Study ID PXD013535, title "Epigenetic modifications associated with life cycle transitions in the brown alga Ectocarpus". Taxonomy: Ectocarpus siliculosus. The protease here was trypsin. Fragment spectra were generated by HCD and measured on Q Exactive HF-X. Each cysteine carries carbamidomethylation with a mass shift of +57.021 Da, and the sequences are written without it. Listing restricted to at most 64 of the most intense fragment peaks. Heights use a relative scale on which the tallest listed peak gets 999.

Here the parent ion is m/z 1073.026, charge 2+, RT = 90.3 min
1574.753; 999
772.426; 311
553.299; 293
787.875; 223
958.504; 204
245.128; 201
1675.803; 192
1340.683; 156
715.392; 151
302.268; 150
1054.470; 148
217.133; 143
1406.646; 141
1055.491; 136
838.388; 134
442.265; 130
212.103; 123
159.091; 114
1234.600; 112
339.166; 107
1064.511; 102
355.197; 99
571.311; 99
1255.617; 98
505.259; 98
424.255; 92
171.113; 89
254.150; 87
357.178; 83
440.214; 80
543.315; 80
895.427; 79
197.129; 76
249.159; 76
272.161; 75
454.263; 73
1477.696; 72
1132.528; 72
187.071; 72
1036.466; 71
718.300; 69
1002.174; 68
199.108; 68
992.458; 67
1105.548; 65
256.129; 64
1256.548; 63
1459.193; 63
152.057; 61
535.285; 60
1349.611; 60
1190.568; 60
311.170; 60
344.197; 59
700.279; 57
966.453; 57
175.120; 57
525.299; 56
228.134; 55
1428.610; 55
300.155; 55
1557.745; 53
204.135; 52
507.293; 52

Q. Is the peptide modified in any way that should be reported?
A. No, none.

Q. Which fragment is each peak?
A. {"immonium W": 159.091, "GL internal": 171.113, "b2": 187.071, "TP internal": 199.108, "GLG internal": 228.134, "a3": 272.161, "b3": 300.155, "b4-H2O": 339.166, "b4": 357.178, "y5": 505.259, "a6": 543.315, "b6-H2O": 553.299, "b6": 571.311, "y7": 715.392, "y8": 772.426, "y15++": 787.875, "y16++": 838.388, "y9": 958.504, "precursor-NH3++": 1064.511, "y10": 1105.548, "y11": 1234.600, "y12": 1349.611, "y13": 1406.646, "y14": 1477.696, "y15-NH3": 1557.745, "y15": 1574.753, "y16": 1675.803}

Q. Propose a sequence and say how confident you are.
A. EGLGLTPAGDEFWGPLGEATK
Confidence: very strong, 99%

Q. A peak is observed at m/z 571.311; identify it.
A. The annotation at m/z 571.311 is b6, which stands for the first 6 residues (EGLGLT), charge 1+.

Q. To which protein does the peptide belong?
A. Methyltransferase type 11 domain-containing protein (Esi_0117_0075, D7FI59), residues 408 to 428.

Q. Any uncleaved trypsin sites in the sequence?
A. Missed sites: 0.